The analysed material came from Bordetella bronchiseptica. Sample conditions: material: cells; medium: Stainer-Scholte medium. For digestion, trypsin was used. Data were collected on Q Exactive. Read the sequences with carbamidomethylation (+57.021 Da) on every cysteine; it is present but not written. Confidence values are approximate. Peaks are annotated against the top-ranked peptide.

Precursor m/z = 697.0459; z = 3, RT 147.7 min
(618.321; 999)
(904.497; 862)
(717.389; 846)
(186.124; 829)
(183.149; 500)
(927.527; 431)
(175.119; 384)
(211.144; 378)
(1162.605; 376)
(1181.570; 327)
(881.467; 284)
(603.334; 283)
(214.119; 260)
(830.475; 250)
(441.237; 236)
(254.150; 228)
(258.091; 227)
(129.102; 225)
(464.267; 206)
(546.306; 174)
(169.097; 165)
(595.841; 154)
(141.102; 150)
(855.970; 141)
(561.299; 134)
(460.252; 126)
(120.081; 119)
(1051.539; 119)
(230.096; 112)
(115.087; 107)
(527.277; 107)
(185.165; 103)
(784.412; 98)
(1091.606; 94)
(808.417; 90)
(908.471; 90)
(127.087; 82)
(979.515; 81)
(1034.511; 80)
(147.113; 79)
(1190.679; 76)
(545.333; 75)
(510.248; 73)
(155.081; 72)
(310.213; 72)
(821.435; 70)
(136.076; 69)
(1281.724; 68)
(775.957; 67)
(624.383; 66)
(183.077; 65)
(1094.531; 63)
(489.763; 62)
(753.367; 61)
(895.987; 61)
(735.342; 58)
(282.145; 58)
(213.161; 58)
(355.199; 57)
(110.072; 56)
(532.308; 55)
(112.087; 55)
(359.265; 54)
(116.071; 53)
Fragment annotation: 175.119 = y1, 460.252 = y4, 561.299 = y5, 618.321 = y6, 717.389 = y7, 830.475 = y8, 927.527 = y9, 464.267 = y9++, 1281.724 = y12, 775.957 = y14++, 855.970 = y15++, 904.497 = y16++, 603.334 = y16+++, 183.077 = b2, 282.145 = b3, 808.417 = b7, 1034.511 = b9, 1162.605 = b10, 895.987 = y16-NH3++, 155.081 = a2, 254.150 = a3, 183.149 = PL-CO internal, 185.165 = LV-CO internal, 211.144 = PL internal, 213.161 = LV internal, 230.096 = PC-CO internal, 258.091 = PC internal, 310.213 = PLV internal, 355.199 = PEK internal, 527.277 = PCLR internal, 753.367 = PCLRPE internal, 112.087 = immonium R-NH3
Assignment: [-17.0265]-QAVPCLRPEKPLVGTGVER
Match probability: 99%
Modified residues: cyclisation to pyroglutamate on the N-terminus
Molecular formula: C91H153N27O27S
Precursor mass error: +0.4 ppm
Explained intensity: 63%
Bonds covered: 13 of 18
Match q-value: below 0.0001
Precursor neutral mass: 2088.116 Da
Probably co-isolated: NVSDASFEADVLK, charge 2, m/z 697.84; its peaks: 147.113 = y1, 214.119 = b2, 359.265 = y3, 545.333 = y5, 908.471 = y8, 979.515 = y9, 1094.531 = y10, 1181.570 = y11